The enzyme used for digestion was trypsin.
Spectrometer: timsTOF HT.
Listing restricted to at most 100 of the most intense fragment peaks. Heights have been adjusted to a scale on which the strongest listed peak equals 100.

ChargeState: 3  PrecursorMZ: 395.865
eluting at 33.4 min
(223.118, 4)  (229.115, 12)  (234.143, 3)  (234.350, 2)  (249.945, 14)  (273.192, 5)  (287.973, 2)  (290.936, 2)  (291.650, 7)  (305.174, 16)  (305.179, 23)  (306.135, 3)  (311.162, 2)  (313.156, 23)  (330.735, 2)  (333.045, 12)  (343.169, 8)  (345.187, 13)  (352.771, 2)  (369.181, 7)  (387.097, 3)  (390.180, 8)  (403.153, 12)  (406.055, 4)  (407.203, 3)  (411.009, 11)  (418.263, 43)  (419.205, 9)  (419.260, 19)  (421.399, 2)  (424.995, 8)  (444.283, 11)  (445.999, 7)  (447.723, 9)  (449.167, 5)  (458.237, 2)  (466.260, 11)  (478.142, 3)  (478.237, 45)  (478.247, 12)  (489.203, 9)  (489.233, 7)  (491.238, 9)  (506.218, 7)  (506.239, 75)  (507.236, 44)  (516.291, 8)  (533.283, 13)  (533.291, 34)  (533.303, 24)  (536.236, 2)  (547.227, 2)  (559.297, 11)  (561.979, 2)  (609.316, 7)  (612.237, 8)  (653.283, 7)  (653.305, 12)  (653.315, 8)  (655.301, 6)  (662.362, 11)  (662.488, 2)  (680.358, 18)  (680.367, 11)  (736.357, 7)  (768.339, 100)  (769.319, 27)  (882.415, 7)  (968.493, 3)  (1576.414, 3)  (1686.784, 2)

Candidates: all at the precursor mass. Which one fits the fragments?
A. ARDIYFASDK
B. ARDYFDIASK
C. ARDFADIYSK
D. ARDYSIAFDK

The peptide is ARDYFDIASK (B). Number of matched b and y ions: 1 for A, 9 for B, 2 for C and 3 for D.

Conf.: 99%
Fragment ions:
  234.143 y2
  305.179 y3
  343.169 b3
  418.263 y4
  478.237 a4
  489.203 b4-NH3
  506.239 b4
  533.291 y5
  653.305 b5
  662.362 y6-H2O
  680.358 y6
  768.339 b6